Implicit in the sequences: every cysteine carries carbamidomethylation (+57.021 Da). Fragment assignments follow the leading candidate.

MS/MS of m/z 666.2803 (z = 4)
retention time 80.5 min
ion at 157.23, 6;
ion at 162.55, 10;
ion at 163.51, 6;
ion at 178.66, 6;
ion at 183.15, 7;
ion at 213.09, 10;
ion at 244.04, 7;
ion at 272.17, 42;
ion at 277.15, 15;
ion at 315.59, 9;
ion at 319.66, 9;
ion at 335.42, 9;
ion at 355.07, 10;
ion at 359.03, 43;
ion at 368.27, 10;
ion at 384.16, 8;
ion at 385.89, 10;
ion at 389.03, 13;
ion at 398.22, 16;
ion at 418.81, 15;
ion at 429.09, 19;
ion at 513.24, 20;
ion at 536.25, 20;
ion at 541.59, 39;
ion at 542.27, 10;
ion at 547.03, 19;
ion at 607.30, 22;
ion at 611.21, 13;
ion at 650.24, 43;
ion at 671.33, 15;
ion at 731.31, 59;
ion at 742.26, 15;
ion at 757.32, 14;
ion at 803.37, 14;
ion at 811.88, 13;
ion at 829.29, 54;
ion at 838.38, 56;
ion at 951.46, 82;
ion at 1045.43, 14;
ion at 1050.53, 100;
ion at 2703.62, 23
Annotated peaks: 213.09 = int. PD; 272.17 = y2; 319.66 = b6^2+; 398.22 = y4-H3PO4; 513.24 = y5-H3PO4; 607.30 = b11^2+; 611.21 = y5; 671.33 = b12^2+; 731.31 = y7-H3PO4; 742.26 = y6; 811.88 = b15-H3PO4^2+; 829.29 = y7; 838.38 = b8; 951.46 = b9; 1050.53 = b10
Matches:
  ARTDHGAEIVYQS(ph)PDISMDGS(ph)PR: firm, 99%
Elemental formula: C104H166N32O44P2S | Monoisotopic mass: 2661.0932 Da | Error: -0.4 ppm | Explained intensity: 57% | Bond coverage: 10 of 22

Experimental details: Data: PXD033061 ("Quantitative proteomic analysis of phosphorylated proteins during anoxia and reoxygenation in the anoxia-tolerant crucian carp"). Source species: Carassius carassius. Conditions of this sample: material: brain; extract: phosphopeptides (TiO2 enrichment). Cleavage enzyme: trypsin. The instrument in this experiment was Q Exactive.